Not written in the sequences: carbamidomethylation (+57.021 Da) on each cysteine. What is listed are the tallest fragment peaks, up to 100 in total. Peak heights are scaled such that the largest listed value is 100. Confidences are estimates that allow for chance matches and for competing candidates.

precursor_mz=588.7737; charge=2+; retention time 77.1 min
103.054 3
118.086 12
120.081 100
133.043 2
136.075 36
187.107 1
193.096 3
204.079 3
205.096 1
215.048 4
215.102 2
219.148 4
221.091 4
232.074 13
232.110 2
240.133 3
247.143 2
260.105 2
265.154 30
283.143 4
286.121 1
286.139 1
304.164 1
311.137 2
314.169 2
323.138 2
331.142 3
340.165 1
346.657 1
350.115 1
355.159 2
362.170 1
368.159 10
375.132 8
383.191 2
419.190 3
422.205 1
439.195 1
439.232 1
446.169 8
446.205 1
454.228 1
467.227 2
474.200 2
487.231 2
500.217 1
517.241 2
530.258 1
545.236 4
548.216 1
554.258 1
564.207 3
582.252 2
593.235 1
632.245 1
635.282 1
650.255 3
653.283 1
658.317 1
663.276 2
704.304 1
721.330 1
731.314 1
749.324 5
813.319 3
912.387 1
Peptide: ACVDVFGYFV (99%)
Modified residues: only the fixed ones
Monoisotopic mass: 1175.5321 Da
Error: +0.6 ppm
Intensity explained: 83%
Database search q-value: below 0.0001
Precursor neutral mass: 1175.533 Da
Stretches of unproven order: A1-C2, F6-G7
Assignments: 118.086 -> y1; 120.081 -> Imm-F; 133.043 -> Imm-C(cam); 136.075 -> Imm-Y; 187.107 -> int VD-CO; 193.096 -> int GY-CO; 204.079 -> a2; 205.096 -> int FG; 215.102 -> int VD; 221.091 -> int GY; 232.074 -> b2; 232.110 -> int CV-CO; 247.143 -> y2-H2O; 260.105 -> int CV; 265.154 -> y2; 283.143 -> int YF-CO; 304.164 -> int VFG; 311.137 -> int YF; 314.169 -> int VDV; 331.142 -> b3; 362.170 -> int DVF; 368.159 -> int FGY; 375.132 -> int CVD; 419.190 -> int DVFG; 446.169 -> b4; 467.227 -> y4-H2O; 474.200 -> int CVDV; 517.241 -> a5; 545.236 -> b5; 721.330 -> a7; 731.314 -> b7-H2O; 749.324 -> b7; 912.387 -> b8

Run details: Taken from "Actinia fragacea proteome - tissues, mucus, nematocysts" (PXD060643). Derived from Actinia fragacea. Sample details: material: nematocysts; extract: SDT buffer protein extract, trypsin digest. Proteolysis: trypsin. Instrument of acquisition: Q Exactive HF.